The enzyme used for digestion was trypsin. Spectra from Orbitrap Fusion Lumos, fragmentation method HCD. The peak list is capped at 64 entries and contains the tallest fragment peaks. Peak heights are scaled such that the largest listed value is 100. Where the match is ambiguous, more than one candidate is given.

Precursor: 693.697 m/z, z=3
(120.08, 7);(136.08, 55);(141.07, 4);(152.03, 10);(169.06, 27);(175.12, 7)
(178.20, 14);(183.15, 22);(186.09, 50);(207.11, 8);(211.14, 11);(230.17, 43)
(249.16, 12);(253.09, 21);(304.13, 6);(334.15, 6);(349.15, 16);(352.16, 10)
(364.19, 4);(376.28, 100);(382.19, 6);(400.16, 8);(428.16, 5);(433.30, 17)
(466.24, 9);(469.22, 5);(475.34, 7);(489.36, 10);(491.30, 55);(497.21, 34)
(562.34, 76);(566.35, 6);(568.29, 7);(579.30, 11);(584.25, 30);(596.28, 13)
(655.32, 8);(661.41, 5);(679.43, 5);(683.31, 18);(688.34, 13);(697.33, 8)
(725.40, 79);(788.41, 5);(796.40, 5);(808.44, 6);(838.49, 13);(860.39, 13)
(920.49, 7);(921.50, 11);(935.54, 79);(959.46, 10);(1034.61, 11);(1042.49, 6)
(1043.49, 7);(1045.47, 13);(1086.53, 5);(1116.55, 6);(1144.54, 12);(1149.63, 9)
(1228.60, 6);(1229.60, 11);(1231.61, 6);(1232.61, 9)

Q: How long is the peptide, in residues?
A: 16 residues long.

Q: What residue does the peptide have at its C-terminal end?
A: It is lysine (K).

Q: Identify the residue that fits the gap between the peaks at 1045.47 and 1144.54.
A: The gap comes to 99.07. The residue that fits is valine (V), residue mass 99.07.

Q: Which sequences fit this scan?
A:
#1 GQYISPFHDVPIYADK(tmt) - near certain

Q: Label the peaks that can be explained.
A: 120.08 [imm. F] | 136.08 [imm. Y] | 169.06 [b2-NH3] | 183.15 [internal-PI-CO] | 186.09 [b2] | 211.14 [internal-PI] | 230.17 [cleaved tag] | 253.09 [internal-HD] | 349.15 [b3] | 352.16 [internal-HDV] | 364.19 [internal-YIS] | 376.28 [y1] | 382.19 [internal-PFH] | 400.16 [internal-FHD] | 469.22 [internal-SPFH] | 491.30 [y2] | 497.21 [internal-PFHD] | 562.34 [y3] | 596.28 [internal-PFHDV] | 725.40 [y4] | 838.49 [y5] | 935.54 [y6] | 1034.61 [y7] | 1045.47 [b9] | 1116.55 [a10] | 1144.54 [b10] | 1149.63 [y8]

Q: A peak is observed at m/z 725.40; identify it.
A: That's y4 at m/z 725.40, in other words the last 4 residues (YADK), charge 1+.

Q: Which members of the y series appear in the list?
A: y1, y2, y3, y4, y5, y6, y7 and y8.